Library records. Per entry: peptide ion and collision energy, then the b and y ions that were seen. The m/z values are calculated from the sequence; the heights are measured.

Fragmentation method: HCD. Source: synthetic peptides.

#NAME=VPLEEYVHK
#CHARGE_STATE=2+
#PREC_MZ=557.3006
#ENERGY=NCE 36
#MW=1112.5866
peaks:
1. m/z 507.7664 I 100 y8²⁺
2. m/z 284.1717 I 95 y2
3. m/z 804.3887 I 91 y6
4. m/z 917.4727 I 79 y7
5. m/z 197.1284 I 33 b2
6. m/z 675.3461 I 28 y5
7. m/z 147.1128 I 25 y1
8. m/z 731.3610 I 23 b6
9. m/z 546.3035 I 22 y4
10. m/z 383.2401 I 20 y3
11. m/z 1014.5255 I 20 y8
12. m/z 459.2400 I 6 y7²⁺
13. m/z 310.2125 I 4 b3
14. m/z 439.2551 I 4 b4
15. m/z 568.2977 I 4 b5
16. m/z 830.4294 I 2 b7
$$$$

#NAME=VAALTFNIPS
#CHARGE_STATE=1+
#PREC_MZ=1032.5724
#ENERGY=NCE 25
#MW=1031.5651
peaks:
1. m/z 830.4771 I 100 b8
2. m/z 717.3930 I 56 b7
3. m/z 203.1026 I 9 y2
4. m/z 603.3501 I 9 b6
5. m/z 456.2816 I 8 b5
6. m/z 242.1499 I 5 b3
7. m/z 355.2340 I 4 b4
8. m/z 316.1867 I 2 y3
9. m/z 927.5298 I 2 b9
10. m/z 577.2980 I 1 y5
$$$$

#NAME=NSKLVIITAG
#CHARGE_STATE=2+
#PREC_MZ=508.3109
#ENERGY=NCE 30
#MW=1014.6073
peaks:
1. m/z 655.4138 I 100 b6
2. m/z 147.0764 I 83 y2
3. m/z 248.1241 I 42 y3
4. m/z 542.3297 I 42 b5
5. m/z 768.4978 I 38 b7
6. m/z 869.5455 I 18 b8
7. m/z 435.2764 I 15 b8²⁺
8. m/z 443.2613 I 14 b4
9. m/z 202.0822 I 7 b2
10. m/z 328.2105 I 7 b6²⁺
11. m/z 330.1772 I 6 b3
12. m/z 384.7525 I 6 b7²⁺
13. m/z 361.2082 I 5 y4
14. m/z 474.2922 I 3 y5
$$$$

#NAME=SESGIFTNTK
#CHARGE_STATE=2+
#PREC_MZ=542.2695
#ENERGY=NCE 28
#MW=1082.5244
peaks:
1. m/z 867.4570 I 100 y8
2. m/z 610.3195 I 65 y5
3. m/z 217.0819 I 61 b2
4. m/z 780.4250 I 28 y7
5. m/z 463.2511 I 18 y4
6. m/z 362.2034 I 11 y3
7. m/z 723.4036 I 10 y6
8. m/z 304.1139 I 8 b3
9. m/z 361.1354 I 7 b4
10. m/z 474.2195 I 4 b5
11. m/z 248.1605 I 3 y2
12. m/z 147.1128 I 2 y1
13. m/z 434.2322 I 2 y8²⁺
$$$$